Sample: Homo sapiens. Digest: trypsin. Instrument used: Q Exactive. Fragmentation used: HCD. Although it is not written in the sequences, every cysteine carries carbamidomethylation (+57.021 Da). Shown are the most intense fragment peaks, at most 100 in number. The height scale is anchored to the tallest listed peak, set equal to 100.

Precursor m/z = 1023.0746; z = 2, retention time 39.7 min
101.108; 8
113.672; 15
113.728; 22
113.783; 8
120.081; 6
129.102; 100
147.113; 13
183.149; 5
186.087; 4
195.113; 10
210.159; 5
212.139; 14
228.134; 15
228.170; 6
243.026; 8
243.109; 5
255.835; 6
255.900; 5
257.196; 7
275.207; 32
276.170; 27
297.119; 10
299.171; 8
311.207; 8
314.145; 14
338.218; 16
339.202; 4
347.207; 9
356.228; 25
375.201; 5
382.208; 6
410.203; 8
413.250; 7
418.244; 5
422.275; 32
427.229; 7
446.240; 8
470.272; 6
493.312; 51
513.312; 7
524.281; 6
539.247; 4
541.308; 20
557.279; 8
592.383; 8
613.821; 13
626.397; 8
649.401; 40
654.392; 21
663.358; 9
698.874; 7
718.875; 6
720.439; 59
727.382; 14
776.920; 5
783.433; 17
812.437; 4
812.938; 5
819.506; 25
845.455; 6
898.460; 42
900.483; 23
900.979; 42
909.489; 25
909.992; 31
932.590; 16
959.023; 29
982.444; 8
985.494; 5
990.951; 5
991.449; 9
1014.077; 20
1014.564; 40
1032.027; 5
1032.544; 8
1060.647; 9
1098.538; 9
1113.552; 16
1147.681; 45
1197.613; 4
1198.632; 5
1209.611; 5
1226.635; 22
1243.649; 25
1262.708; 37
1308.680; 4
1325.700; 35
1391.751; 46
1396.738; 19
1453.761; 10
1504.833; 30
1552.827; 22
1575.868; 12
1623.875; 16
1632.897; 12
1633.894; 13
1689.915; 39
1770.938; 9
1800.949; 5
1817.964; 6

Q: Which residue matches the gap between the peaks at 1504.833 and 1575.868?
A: The interval measures 71.035 and matches alanine (A), residue mass 71.037.

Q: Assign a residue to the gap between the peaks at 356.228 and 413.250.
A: Here the gap is 57.022, a match for glycine (G) with its residue mass of 57.021.

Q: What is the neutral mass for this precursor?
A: The expression (m/z − 1.00728) × 2 evaluates to 2044.135 Da.

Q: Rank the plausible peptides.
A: KVQGGALEDSQLVAGVAFKK [99%]

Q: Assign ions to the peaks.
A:
- y(1)-18, 129.102
- y(7), 720.439
- y(4), 493.312
- y(13), 1391.751
- y(11), 1147.681
- y(18)-17(2+), 900.979
- b(9), 898.460
- y(6), 649.401
- precursor-17(2+), 1014.564
- y(17), 1689.915
- y(12), 1262.708
- b(13), 1325.700
- y(2), 275.207
- y(3), 422.275
- y(18)(2+) iso1, 909.992
- y(14), 1504.833
- y(19)(2+), 959.023
- int(FK), 276.170
- b(3), 356.228
- y(8), 819.506
- y(18)(2+), 909.489
- y(18)-18(2+), 900.483
- b(16), 1552.827
- b(12), 1226.635
- b(7), 654.392
- b(6), 541.308
- b(14), 1396.738
- b(8), 783.433
- y(9), 932.590
- b(11), 1113.552
- b(3)-18, 338.218
- b(17), 1623.875
- int(VQ), 228.134
- b(15)(2+), 727.382
- int(QGGA), 314.145
- b(12)(2+), 613.821
- y(16) iso1, 1633.894
- y(1), 147.113
- y(15), 1575.868
- y(16), 1632.897
- b(15), 1453.761
- b(13)(2+), 663.358
- y(10), 1060.647
- b(18), 1770.938
- int(AFK), 347.207
- int(GGAL), 299.171
- b(11)(2+), 557.279
- a(7), 626.397
- y(5), 592.383
- a(1), 101.108
- b(4), 413.250
- a(6), 513.312
- y(2)-18, 257.196
- b(14)(2+), 698.874
- b(5), 470.272
- b(2), 228.170
- immonium F, 120.081
- y(17)(2+), 845.455
- b(6)-17, 524.281
- y(18), 1817.964
- b(15)-17(2+), 718.875
- a(12), 1198.632
- b(10), 985.494
- b(17)(2+) iso1, 812.938
- b(16)(2+), 776.920
- int(QGG), 243.109
- b(2)-18, 210.159
- int(GVAF), 375.201
- y(18)-17, 1800.949
- b(12)-17, 1209.611
- int(QG), 186.087
- b(17)(2+), 812.437
- b(13)-17, 1308.680
- b(3)-17, 339.202

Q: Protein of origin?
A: T-complex protein 1 subunit eta (CCT7, Q99832), residues 199 to 218.